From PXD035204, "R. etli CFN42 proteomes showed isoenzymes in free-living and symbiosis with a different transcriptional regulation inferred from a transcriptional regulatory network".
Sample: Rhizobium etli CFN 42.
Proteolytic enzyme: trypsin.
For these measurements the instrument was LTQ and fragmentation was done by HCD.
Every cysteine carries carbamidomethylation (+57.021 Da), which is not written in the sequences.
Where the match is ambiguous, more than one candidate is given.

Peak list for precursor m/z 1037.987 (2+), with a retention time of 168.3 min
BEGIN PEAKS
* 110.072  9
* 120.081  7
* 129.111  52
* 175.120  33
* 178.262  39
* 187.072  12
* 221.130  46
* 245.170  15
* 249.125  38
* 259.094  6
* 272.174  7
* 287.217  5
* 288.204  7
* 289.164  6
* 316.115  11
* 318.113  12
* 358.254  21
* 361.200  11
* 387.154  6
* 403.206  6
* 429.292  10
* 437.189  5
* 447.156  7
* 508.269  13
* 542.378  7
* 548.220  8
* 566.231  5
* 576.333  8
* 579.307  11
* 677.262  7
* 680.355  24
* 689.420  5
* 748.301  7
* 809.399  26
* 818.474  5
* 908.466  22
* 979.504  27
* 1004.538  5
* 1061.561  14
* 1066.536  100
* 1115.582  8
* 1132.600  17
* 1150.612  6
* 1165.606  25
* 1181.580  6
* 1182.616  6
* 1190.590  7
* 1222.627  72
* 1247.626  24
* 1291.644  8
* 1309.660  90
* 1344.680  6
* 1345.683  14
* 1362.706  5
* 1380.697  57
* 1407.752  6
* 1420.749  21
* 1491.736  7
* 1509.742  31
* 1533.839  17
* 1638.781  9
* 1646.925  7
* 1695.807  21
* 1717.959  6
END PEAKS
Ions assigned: {"175.12": "y1 +R", "361.20": "y2 +W", "508.27": "y3 +F", "579.31": "y4 +A", "680.36": "y5 +T", "809.40": "y6 +E", "908.47": "y7 +V", "979.50": "y8 +A", "1066.54": "y9 +S", "1165.61": "y10 +V", "1222.63": "y11 +G", "1309.66": "y12 +S", "1380.70": "y13 +A", "1509.74": "y14 +E", "1638.78": "y15 +E", "1695.81": "y16 +G", "249.13": "b2 +TF", "437.19": "b4 +MG", "566.23": "b5 +E", "1291.64": "y12-H2O", "1491.74": "y14-H2O", "548.22": "b5-H2O", "677.26": "b6-H2O", "748.30": "b7-H2O", "221.13": "a2", "187.07": "int GE", "259.09": "int EE", "316.12": "int GEE", "318.11": "int MGE", "387.15": "int GEEA", "447.16": "int MGEE", "120.08": "imm(F)"}
Top hit: TFMGEEASGVSAVETAFWR
Reliability: almost certain, 99%
PTMs: none
Chemical formula: C92H135N23O30S
Calculated mass: 2073.9466 Da
Bond coverage: 17 of 18
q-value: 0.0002
Source protein: Probable 3-oxoacyl-(Acyl-acp) synthase II protein (RHE_CH02476, Q2K7D3)